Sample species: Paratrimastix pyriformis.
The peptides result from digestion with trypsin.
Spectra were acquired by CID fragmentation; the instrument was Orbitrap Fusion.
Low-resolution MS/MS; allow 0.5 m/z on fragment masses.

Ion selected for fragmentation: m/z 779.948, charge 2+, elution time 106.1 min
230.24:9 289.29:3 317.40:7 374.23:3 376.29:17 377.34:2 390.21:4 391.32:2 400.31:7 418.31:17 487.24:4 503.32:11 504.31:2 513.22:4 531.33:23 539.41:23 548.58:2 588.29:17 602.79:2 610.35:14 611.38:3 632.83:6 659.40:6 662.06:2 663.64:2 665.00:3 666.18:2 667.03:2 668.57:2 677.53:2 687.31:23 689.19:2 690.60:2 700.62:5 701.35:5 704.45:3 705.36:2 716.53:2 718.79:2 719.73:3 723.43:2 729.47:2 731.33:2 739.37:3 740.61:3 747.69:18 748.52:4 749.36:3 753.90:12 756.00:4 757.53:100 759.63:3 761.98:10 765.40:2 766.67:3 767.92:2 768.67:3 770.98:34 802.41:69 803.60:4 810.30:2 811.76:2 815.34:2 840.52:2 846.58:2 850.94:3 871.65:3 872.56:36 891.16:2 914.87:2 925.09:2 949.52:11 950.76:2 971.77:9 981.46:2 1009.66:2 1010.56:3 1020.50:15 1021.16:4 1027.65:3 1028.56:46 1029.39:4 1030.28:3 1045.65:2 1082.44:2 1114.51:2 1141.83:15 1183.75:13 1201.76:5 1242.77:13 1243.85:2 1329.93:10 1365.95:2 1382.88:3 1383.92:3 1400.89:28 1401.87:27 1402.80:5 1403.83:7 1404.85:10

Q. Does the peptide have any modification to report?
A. Yes, the peptide has a TMT 6/10/11-plex tag on the N-terminus and a TMT 6/10/11-plex tag on K10.

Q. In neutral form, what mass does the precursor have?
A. Evaluating 2 × (m/z − 1.00728) gives 1557.881 Da.

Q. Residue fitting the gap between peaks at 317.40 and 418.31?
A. Measured gap 100.91 versus residue mass 101.05: a match to threonine (T).

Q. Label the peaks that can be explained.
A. 289.29: a1, 317.40: b1, 376.29: y1, 377.34: y1 iso1, 390.21: a2, 400.31: b2-H2O, 418.31: b2, 503.32: a3, 513.22: b3-H2O, 531.33: b3, 539.41: y2, 588.29: b4, 610.35: y3, 611.38: y3 iso1, 659.40: a5, 687.31: b5, 739.37: y4-H2O, 757.53: y4, 770.98: precursor-H2O 2+, 802.41: b6, 803.60: b6 iso1, 872.56: y5, 949.52: b7, 971.77: y6, 1010.56: y7-H2O, 1020.50: b8, 1028.56: y7, 1029.39: y7 iso1, 1141.83: y8, 1183.75: b9, 1242.77: y9, 1243.85: y9 iso1

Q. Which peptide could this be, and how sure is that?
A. [+229.1629]-STIGVDFAYK[+229.1629] (0.99)

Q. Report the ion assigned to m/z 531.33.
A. m/z 531.33 is identified as b3, representing the first 3 residues (STI), charge 1+.

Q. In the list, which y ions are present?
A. y1, y2, y3, y4, y5, y6, y7, y8 and y9.

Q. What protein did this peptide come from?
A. Ras-related protein Rab (PAPYR_3083, A0ABQ8UNR5), residues 47 to 56.